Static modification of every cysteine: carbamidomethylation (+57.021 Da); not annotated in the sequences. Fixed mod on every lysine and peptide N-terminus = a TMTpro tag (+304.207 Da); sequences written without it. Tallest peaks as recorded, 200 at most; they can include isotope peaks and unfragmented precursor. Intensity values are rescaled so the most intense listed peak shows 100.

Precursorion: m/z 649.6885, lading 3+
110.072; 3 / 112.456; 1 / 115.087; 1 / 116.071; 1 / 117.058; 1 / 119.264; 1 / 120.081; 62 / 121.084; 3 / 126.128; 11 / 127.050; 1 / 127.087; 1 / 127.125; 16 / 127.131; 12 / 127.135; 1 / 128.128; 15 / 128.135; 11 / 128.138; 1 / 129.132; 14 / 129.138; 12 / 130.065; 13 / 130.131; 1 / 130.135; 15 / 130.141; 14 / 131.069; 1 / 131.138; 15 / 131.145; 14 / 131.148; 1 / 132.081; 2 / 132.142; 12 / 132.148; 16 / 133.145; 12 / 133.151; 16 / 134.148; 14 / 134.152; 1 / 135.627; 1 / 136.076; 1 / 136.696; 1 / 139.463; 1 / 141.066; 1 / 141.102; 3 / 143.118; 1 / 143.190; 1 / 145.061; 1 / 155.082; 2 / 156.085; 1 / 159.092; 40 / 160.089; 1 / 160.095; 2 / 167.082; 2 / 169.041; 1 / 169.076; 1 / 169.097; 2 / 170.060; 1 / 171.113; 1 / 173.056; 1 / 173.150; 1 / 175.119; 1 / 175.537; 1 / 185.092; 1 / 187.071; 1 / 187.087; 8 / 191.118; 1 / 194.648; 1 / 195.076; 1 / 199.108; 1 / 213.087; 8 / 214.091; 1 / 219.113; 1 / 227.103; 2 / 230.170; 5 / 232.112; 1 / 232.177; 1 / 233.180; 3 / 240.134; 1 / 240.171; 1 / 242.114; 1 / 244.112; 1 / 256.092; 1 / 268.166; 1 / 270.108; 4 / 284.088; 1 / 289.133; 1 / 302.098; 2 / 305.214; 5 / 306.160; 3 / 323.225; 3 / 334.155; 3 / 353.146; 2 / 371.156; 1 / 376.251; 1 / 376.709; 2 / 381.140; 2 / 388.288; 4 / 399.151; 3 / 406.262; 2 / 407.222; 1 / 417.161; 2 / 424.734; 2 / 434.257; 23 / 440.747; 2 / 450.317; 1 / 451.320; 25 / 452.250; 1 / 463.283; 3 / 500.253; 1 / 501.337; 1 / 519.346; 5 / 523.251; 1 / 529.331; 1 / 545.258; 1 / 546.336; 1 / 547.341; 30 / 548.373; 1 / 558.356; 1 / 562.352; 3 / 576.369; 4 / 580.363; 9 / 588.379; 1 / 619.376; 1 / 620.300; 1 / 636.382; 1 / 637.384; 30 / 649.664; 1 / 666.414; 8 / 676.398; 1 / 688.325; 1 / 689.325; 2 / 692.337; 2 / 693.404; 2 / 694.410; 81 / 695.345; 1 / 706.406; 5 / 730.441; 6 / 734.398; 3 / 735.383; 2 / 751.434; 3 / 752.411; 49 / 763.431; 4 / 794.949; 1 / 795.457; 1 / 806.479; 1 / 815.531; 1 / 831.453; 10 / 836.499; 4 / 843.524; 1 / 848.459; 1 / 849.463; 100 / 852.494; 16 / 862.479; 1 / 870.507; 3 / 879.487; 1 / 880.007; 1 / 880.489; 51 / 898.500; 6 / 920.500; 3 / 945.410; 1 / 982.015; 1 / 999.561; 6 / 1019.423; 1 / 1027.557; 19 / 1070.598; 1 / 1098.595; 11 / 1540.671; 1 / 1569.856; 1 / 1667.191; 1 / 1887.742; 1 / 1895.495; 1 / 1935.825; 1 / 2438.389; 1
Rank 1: EIFWFAPN[Deamidated]GEK
P(correct): 99%
Lower-ranked matches: none in contention
Explained intensity: 85% | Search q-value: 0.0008 | Organism: Python bivittatus | Residues whose order the peaks leave open: none
What each peak is:
120.081 imm F
121.084 imm F iso1
126.128 tag reporter
127.125 tag reporter
127.131 tag reporter
127.135 tag reporter
128.128 tag reporter
128.135 tag reporter
128.138 tag reporter
129.132 tag reporter
129.138 tag reporter
130.131 tag reporter
130.135 tag reporter
130.141 tag reporter
131.138 tag reporter
131.145 tag reporter
131.148 tag reporter
132.142 tag reporter
132.148 tag reporter
133.145 tag reporter
133.151 tag reporter
134.148 tag reporter
134.152 tag reporter
141.102 int. AP-CO
145.061 int. N[Deamidated]G-CO
159.092 imm W
160.095 imm W iso1
169.097 int. AP
173.056 int. N[Deamidated]G
185.092 int. PN[Deamidated]-CO
187.071 int. GE
191.118 int. FA-CO
213.087 int. PN[Deamidated]
214.091 int. PN[Deamidated] iso1
219.113 int. FA
270.108 int. PN[Deamidated]G
284.088 int. N[Deamidated]GE-H2O
302.098 int. N[Deamidated]GE
305.214 cleaved tag
306.160 int. FW-CO
334.155 int. FW
376.709 y4++
399.151 int. PN[Deamidated]GE
406.262 a1+
434.257 b1+
451.320 y1+
519.346 a2+
529.331 b2-H2O+
547.341 b2+
562.352 y2-H2O+
580.363 y2+
619.376 y3-H2O+
637.384 y3+
666.414 a3+
676.398 b3-H2O+
694.410 b3+
734.398 y4-H2O+
735.383 y4-NH3+
752.411 y4+
831.453 y5-H2O+
849.463 y5+
852.494 a4+
862.479 b4-H2O+
880.489 b4+
920.500 y6+
999.561 a5+
1027.557 b5+
1070.598 a6+
1098.595 b6+

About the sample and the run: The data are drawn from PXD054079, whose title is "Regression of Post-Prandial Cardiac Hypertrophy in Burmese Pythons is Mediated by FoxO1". The sample comes from Python bivittatus. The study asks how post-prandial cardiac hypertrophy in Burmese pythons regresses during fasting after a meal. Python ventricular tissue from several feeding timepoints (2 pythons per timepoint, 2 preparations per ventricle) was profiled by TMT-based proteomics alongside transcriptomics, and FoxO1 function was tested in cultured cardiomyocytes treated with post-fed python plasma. Conditions of this sample: material: heart ventricle tissue; mixed: pooled feeding timepoints (TMT multiplex). Proteins were proteolysed with trypsin. Analysis was carried out on Q Exactive HF-X. Fragment m/z values are singly charged equivalents where a charge could be assigned, and as recorded otherwise.